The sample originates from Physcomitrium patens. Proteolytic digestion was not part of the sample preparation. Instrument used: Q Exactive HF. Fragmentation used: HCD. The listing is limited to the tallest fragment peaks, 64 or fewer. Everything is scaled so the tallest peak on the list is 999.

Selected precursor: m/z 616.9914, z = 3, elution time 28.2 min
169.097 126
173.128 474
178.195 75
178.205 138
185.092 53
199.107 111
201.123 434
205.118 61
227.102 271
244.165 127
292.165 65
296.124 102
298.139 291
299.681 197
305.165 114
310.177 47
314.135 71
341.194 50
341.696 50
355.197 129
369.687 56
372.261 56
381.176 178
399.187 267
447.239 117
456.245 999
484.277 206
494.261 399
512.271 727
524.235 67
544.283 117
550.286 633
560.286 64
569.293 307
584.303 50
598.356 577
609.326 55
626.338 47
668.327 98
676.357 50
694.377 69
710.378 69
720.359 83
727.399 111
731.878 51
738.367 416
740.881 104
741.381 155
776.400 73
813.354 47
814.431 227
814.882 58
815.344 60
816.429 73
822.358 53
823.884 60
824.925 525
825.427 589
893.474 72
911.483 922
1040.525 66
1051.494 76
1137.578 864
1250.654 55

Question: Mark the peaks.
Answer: 244.165 is y2, 372.261 is y3, 598.356 is y5, 299.681 is y5 2+, 727.399 is y6, 814.431 is y7, 911.483 is y8, 456.245 is y8 2+, 1040.525 is y9, 1137.578 is y10, 569.293 is y10 2+, 1250.654 is y11, 676.357 is y12 2+, 740.881 is y13 2+, 776.400 is y14 2+, 824.925 is y15 2+, 550.286 is y15 3+, 201.123 is b2, 484.277 is y4-NH3, 710.378 is y6-NH3, 355.197 is y6-H2O 2+, 893.474 is y8-H2O, 447.239 is y8-H2O 2+, 560.286 is y10-H2O 2+, 731.878 is y13-H2O 2+, 694.377 is b7-H2O, 173.128 is a2, 169.097 is int. PA, 185.092 is int. PS, 199.107 is int. TP, 227.102 is int. PE, 296.124 is int. EPS-H2O, 298.139 is int. PAE, 314.135 is int. EPS, 399.187 is int. TPAE, 512.271 is int. PAETL, 609.326 is int. PAETLP, 668.327 is int. PSEPEK, 741.381 is y13 2+ iso1, 825.427 is y15 2+ iso1

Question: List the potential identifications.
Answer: VTPAETLPEPSEPEKPK (near certain)